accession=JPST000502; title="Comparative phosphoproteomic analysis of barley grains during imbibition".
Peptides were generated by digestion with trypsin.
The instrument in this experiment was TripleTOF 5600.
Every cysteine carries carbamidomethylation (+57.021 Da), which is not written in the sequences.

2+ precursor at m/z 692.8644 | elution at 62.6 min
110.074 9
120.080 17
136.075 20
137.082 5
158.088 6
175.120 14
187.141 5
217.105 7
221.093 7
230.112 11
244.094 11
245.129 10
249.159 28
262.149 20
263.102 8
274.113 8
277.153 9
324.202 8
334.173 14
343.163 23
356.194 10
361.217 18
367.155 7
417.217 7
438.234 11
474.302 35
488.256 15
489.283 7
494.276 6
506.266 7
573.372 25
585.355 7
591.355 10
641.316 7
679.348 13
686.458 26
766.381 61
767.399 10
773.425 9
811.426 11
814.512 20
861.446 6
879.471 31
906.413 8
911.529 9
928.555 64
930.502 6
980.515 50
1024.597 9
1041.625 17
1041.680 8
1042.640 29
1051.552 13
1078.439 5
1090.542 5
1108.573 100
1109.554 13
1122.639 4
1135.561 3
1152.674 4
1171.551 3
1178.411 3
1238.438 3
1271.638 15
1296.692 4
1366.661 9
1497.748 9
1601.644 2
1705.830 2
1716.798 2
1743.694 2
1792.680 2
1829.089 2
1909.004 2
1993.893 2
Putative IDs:
  LYGATLSW[Trp->Kynurenin]NVTR (confidence 90%)
Modifications: oxidation to kynurenine on W8
Chemical formula: C62H97N17O19
Precursor mass error: -0.3 ppm
Intensity explained: 43%
Bonds covered: 10 of 11
Neutral mass: 1383.714 Da
Stretches of unproven order: N9-V10
Fragment ions:
136.075 → imm Y
175.120 → y1
221.093 → int YG
230.112 → int GAT
249.159 → a2
277.153 → b2
334.173 → b3
488.256 → b5-H2O
489.283 → y4
506.266 → b5
679.348 → y5
766.381 → y6
861.446 → y7-H2O
879.471 → y7
980.515 → y8
1051.552 → y9
1108.573 → y10
1109.554 → b10
1271.638 → y11